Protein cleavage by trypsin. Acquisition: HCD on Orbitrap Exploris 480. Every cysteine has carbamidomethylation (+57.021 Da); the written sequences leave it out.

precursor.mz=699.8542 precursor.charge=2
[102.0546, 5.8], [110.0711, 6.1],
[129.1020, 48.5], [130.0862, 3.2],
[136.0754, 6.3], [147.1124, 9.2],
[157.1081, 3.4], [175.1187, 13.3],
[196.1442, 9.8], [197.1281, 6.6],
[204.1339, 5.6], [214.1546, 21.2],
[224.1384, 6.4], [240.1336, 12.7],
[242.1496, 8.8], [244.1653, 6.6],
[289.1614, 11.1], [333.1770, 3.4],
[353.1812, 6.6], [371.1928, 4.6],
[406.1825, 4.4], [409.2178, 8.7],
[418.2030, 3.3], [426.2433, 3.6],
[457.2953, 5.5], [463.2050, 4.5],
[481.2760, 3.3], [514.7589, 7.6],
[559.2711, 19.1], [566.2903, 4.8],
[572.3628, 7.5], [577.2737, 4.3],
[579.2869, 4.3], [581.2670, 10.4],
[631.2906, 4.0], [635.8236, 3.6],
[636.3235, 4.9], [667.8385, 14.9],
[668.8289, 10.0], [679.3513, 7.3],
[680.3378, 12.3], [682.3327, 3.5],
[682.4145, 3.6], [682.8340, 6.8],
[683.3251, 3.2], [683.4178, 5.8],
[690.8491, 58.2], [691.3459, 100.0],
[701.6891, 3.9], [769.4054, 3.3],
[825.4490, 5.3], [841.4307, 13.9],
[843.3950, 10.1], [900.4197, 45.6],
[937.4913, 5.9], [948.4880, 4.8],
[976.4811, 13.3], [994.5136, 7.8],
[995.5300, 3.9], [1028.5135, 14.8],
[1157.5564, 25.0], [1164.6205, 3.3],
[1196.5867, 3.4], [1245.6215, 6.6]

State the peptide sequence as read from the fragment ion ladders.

The precursor has m/z 699.8542 and charge 2+, which gives a neutral mass of 1397.694 Da.

Start at 19.018 (water plus a proton) and follow the y series from the C-terminus:
y1 175.1187: +156.1009 = R
y2 289.1614: +114.0427 = N
y3 418.2030: +129.0416 = E
y4 581.2670: +163.0640 = Y
y5 680.3378: +99.0708 = V
y6 843.3950: +163.0572 = Y
y7 900.4197: +57.0247 = G
y8 1028.5135: +128.0938 = K
y9 1157.5564: +129.0429 = E
Gap from the last y ion to MH+: 241.14 = a gap consistent with L/I + Q

Reading the b ions from the N-terminus, with a proton (1.007) as the start:
b2 242.1496: +241.1423 = a gap consistent with L/I + Q
b3 371.1928: +129.0432 = E

Putting the steps together: <241.1423>EKGYVYENR. This is not a full sequence.

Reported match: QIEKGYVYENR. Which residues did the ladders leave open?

- QI: calculated 241.143, observed 241.1423
Total: 1397.694 Da calculated, 1397.694 Da from the precursor.

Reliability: 99%
Fragment matches:
102.0546,imm E
136.0754,imm Y
157.1081,y_1-18
175.1187,y_1
214.1546,a_2
224.1384,b_2-18
242.1496,b_2
289.1614,y_2
353.1812,b_3-18
371.1928,b_3
418.2030,y_3
481.2760,b_4-18
514.7589,y_8^2
579.2869,y_9^2
581.2670,y_4
635.8236,y_10^2
636.3235,y_10^2 13C
680.3378,y_5
690.8491,precursor-18^2
691.3459,precursor-17^2
843.3950,y_6
900.4197,y_7
1028.5135,y_8
1157.5564,y_9
Apparently also in the isolation window: GPNHGPAPIPEEGK (2+), giving y_1 147.1124, y_2 204.1339, y_3 333.1770, b_4 406.1825, b_5 463.2050, y_5 559.2711, b_7 631.2906, y_7 769.4054, b_9 841.4307, y_9 937.4913, y_10 994.5136, y_12 1245.6215